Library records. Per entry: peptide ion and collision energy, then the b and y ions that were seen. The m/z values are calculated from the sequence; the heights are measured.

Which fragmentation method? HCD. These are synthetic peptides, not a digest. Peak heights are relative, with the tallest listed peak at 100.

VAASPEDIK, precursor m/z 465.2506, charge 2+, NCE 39
147.113 ... 32 <y1>
171.113 ... 100 <b2>
242.150 ... 11 <b3>
260.197 ... 63 <y2>
301.163 ... 9 <y5^2>
329.182 ... 1 <b4>
344.679 ... 1 <y6^2>
375.224 ... 34 <y3>
504.266 ... 11 <y4>
601.319 ... 86 <y5>
688.351 ... 31 <y6>
759.388 ... 27 <y7>
830.425 ... 20 <y8>

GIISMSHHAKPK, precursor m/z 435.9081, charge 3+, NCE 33
147.113 ... 35 <y1>
171.113 ... 22 <b2>
244.166 ... 87 <y2>
359.211 ... 10 <y6^2>
372.261 ... 9 <y3>
402.727 ... 17 <y7^2>
443.298 ... 11 <y4>
468.248 ... 25 <y8^2>
511.764 ... 100 <y9^2>
531.779 ... 5 <b10^2>
568.306 ... 63 <y10^2>
580.357 ... 16 <y5>
717.415 ... 10 <y6>
804.448 ... 17 <y7>
935.488 ... 10 <y8>
1022.520 ... 5 <y9>

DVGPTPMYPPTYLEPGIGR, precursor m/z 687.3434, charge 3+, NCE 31
175.119 ... 4 <y1>
215.103 ... 2 <b2>
232.140 ... 5 <y2>
250.153 ... 17 <y5^2>
272.124 ... 1 <b3>
345.224 ... 2 <y3>
402.246 ... 9 <y4>
499.299 ... 100 <y5>
551.798 ... 2 <y10^2>
600.325 ... 8 <y11^2>
628.341 ... 24 <y6>
698.318 ... 2 <b7>
741.425 ... 19 <y7>
861.381 ... 5 <b8>
904.489 ... 10 <y8>
958.434 ... 2 <b9>
1005.536 ... 4 <y9>
1102.589 ... 6 <y10>
1156.534 ... 2 <b11>
1199.642 ... 1 <y11>
1319.598 ... 2 <b12>

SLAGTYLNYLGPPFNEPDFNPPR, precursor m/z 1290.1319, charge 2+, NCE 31
175.119 ... 4 <y1>
272.172 ... 5 <y2>
369.224 ... 45 <y3>
483.267 ... 10 <y4>
593.293 ... 4 <b6>
630.336 ... 21 <y5>
706.377 ... 5 <b7>
713.841 ... 18 <y12^2>
820.420 ... 3 <b8>
842.416 ... 39 <y7>
971.458 ... 6 <y8>
983.483 ... 10 <b9>
1085.501 ... 7 <y9>
1232.569 ... 3 <y10>
1329.622 ... 9 <y11>
1426.675 ... 71 <y12>
1483.696 ... 100 <y13>
1596.781 ... 31 <y14>
1759.844 ... 8 <y15>
1873.887 ... 10 <y16>
1986.971 ... 2 <y17>

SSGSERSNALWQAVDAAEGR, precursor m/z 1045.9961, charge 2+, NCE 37
175.119 ... 23 <y1>
232.140 ... 37 <y2>
432.220 ... 7 <y4>
503.257 ... 100 <y5>
604.269 ... 12 <b6>
618.284 ... 9 <y6>
717.353 ... 9 <y7>
788.390 ... 15 <y8>
822.416 ... 20 <y15^2>
916.448 ... 19 <y9>
989.465 ... 25 <b10>
1102.528 ... 30 <y10>
1175.544 ... 7 <b11>
1215.612 ... 12 <y11>
1303.603 ... 9 <b12>
1487.724 ... 12 <y14>
1588.735 ... 44 <b15>

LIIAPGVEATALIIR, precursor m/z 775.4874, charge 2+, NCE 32
175.119 ... 3 <y1>
227.175 ... 48 <b2>
288.203 ... 2 <y2>
340.259 ... 23 <b3>
401.287 ... 2 <y3>
411.297 ... 5 <b4>
514.371 ... 2 <y4>
570.343 ... 38 <y11^2>
585.408 ... 4 <y5>
605.861 ... 8 <y12^2>
686.456 ... 7 <y6>
757.493 ... 14 <y7>
886.536 ... 20 <y8>
965.567 ... 1 <b10>
985.604 ... 5 <y9>
1042.625 ... 15 <y10>
1139.678 ... 100 <y11>
1210.715 ... 17 <y12>
1323.799 ... 10 <y13>